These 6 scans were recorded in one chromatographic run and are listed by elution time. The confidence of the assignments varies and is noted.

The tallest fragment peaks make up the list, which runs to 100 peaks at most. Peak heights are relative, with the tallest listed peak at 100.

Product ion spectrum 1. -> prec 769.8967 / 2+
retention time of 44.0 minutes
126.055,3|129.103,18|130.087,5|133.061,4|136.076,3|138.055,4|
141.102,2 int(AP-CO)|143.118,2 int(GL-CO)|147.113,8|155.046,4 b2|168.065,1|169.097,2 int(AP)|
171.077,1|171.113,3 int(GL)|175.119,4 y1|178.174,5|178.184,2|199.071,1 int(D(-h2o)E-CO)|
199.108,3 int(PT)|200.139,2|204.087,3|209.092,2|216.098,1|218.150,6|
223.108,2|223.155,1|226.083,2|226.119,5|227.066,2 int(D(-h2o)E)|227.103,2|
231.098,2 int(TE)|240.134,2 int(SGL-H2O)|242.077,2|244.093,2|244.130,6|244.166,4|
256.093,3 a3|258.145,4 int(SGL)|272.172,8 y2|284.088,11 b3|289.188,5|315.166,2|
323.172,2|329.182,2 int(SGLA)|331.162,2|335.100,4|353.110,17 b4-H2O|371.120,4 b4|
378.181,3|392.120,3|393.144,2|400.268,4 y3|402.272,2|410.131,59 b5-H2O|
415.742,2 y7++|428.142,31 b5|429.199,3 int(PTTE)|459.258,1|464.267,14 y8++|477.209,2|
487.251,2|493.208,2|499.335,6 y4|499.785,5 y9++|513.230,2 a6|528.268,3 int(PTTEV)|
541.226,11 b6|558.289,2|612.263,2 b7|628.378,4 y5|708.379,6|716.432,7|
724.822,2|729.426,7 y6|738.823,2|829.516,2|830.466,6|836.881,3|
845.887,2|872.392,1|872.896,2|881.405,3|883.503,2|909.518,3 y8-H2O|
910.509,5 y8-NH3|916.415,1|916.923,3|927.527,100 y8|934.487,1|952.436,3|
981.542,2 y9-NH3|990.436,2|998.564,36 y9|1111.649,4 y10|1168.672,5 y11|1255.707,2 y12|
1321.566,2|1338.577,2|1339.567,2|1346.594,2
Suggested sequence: GD(-h2o)ESGLAPTTEVKPR
Confidence: 0.85
PTMs: dehydration on D2
Calculated mass: 1537.7736 Da
Mass error: +3.4 ppm
Measured neutral mass: 1537.779 Da

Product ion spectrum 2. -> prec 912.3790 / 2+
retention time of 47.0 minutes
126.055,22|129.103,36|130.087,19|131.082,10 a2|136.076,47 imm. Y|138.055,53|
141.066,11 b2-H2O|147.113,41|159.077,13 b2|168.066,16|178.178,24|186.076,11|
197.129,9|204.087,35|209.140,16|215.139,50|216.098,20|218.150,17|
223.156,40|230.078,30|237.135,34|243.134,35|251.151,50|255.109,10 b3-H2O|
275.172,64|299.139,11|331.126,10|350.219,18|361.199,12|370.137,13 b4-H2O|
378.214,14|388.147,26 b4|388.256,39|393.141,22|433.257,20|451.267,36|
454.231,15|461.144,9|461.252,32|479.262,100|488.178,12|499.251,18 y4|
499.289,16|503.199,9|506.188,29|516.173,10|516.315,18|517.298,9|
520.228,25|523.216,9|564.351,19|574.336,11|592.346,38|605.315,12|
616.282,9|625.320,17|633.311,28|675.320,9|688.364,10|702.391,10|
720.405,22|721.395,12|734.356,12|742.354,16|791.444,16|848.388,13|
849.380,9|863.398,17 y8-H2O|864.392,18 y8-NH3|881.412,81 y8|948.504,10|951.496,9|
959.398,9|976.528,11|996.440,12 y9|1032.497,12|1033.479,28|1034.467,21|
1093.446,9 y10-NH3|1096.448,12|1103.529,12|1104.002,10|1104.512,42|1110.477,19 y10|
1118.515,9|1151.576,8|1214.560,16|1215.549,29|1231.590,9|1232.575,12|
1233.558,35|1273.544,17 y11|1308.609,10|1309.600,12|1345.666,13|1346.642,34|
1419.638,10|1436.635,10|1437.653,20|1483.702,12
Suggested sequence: GTNDYYNDPNGNHLTE
Confidence: 0.90
PTMs: none
Calculated mass: 1822.7394 Da
Mass error: +2.2 ppm
Measured neutral mass: 1822.743 Da

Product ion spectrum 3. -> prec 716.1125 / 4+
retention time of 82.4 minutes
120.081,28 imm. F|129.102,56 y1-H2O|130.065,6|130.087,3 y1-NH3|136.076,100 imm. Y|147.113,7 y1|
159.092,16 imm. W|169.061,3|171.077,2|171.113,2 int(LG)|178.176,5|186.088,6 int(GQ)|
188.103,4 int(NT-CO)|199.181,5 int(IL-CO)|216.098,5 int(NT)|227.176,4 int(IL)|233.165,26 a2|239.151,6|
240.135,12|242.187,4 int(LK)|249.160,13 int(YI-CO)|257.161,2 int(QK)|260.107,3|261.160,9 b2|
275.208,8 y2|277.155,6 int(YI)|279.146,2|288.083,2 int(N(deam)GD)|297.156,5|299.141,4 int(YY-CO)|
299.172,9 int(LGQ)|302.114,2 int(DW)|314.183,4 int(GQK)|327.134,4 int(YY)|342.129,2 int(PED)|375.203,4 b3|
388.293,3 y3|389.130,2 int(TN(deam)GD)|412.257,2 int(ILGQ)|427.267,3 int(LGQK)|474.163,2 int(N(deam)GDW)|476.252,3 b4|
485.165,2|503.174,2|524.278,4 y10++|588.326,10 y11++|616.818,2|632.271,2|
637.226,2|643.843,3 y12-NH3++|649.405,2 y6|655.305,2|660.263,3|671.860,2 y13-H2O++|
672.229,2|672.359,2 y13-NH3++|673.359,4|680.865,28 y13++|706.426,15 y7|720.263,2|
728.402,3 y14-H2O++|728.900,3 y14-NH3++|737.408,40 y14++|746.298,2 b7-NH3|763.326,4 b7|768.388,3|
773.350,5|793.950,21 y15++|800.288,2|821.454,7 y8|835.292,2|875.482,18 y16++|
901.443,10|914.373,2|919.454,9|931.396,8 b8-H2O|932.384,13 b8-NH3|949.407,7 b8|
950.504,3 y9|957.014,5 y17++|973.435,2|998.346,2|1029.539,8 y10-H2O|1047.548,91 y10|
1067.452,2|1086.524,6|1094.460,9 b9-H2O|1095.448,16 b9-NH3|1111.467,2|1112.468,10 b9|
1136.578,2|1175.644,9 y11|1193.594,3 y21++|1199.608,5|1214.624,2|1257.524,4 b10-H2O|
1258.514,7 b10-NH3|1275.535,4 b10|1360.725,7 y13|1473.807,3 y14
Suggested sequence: FLNTN(deam)GDWYYILGQKPEDGGGFLKK
Confidence: 0.90
PTMs: deamidation on N5
Calculated mass: 2860.4072 Da
Mass error: +4.8 ppm
Measured neutral mass: 2860.421 Da

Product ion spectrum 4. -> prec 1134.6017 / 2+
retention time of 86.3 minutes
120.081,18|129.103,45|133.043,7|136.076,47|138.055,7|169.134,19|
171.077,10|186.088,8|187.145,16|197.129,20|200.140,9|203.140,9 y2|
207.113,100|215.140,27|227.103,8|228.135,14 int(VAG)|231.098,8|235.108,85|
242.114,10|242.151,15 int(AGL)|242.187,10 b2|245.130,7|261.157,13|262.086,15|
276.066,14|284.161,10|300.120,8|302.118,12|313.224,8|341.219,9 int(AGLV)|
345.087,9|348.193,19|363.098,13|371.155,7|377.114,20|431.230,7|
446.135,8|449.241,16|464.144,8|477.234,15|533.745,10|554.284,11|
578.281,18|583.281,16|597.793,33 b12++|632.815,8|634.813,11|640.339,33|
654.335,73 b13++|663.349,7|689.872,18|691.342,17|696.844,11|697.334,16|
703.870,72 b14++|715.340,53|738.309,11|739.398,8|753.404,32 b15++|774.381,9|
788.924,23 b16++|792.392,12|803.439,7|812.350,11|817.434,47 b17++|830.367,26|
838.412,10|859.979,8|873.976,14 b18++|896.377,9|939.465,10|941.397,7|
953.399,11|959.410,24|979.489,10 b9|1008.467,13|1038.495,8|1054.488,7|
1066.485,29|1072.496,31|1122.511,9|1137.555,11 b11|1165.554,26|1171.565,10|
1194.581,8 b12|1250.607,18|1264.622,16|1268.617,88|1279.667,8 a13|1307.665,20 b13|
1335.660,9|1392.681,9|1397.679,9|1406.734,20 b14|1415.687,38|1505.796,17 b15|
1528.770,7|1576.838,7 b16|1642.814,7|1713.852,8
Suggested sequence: KLPETGTHDSAGLVVAGLMSTLA
Confidence: 0.99
PTMs: none
Calculated mass: 2267.1831 Da
Mass error: +2.5 ppm
Measured neutral mass: 2267.189 Da

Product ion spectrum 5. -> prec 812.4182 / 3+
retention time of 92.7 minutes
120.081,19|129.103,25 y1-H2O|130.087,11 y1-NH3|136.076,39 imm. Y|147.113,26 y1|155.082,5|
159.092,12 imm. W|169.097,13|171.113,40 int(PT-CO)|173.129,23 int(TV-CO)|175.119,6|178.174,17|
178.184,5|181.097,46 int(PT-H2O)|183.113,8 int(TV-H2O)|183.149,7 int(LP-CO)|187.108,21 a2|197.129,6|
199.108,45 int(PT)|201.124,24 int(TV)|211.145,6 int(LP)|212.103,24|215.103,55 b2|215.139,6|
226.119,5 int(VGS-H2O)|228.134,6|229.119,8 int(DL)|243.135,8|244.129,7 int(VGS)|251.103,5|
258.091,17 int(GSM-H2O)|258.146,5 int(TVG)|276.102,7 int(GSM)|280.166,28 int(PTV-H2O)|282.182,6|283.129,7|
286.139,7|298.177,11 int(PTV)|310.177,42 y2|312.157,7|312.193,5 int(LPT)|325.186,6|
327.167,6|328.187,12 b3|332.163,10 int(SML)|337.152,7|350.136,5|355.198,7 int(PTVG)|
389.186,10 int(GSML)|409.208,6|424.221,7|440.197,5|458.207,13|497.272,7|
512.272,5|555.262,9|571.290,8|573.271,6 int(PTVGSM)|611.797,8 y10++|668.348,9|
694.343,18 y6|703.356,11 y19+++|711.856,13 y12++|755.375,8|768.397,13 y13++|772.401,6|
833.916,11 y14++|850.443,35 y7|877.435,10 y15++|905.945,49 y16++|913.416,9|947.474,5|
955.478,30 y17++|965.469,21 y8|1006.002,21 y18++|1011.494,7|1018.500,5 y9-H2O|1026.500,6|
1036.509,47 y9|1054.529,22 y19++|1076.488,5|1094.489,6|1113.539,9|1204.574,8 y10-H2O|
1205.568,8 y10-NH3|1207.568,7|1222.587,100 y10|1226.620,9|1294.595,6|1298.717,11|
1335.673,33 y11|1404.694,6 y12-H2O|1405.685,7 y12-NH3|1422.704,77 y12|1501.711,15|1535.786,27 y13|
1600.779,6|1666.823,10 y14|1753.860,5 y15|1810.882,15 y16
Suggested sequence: VDLPTVGSMLSIWADRPSAEYK
Confidence: 0.99
PTMs: none
Calculated mass: 2434.2202 Da
Mass error: +5.1 ppm
Measured neutral mass: 2434.233 Da

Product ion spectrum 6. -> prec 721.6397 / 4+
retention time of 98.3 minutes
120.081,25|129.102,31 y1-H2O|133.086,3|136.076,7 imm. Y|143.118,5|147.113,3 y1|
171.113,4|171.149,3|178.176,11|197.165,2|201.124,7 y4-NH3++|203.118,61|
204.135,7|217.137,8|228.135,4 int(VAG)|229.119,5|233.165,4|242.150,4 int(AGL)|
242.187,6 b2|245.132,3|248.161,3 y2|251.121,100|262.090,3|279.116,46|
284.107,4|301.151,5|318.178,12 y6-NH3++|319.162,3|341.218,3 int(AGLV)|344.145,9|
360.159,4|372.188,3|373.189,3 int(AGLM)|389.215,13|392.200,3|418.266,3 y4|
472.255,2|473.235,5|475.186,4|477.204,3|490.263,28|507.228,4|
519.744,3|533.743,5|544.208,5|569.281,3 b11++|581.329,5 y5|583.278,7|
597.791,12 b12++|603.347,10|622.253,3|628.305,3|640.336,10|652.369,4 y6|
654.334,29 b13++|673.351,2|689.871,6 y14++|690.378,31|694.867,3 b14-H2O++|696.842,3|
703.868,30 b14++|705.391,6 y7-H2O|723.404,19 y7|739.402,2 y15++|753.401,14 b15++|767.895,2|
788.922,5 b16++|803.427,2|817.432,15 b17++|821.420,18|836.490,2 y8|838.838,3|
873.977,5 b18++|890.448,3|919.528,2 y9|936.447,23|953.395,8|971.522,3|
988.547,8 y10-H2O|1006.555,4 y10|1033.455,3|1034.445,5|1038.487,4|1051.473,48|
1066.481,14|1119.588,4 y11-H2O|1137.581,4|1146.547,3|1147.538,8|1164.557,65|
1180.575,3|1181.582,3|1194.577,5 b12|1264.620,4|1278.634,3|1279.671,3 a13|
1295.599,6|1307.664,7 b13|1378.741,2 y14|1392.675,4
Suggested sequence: KLPETGTHDSAGLVVAGLMST(-h2o)LAAYGLTK
Confidence: 0.65
Runners-up: KLPETGTHDSAGLVVAGLMS(-h2o)TLAAYGLTK (confidence 0.25)
The site of the modification is ambiguous.
Measured neutral mass: 2882.530 Da

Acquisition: The digest was prepared with trypsin. The peptide ions were fragmented by HCD; the mass spectrometer was Orbitrap Fusion Lumos.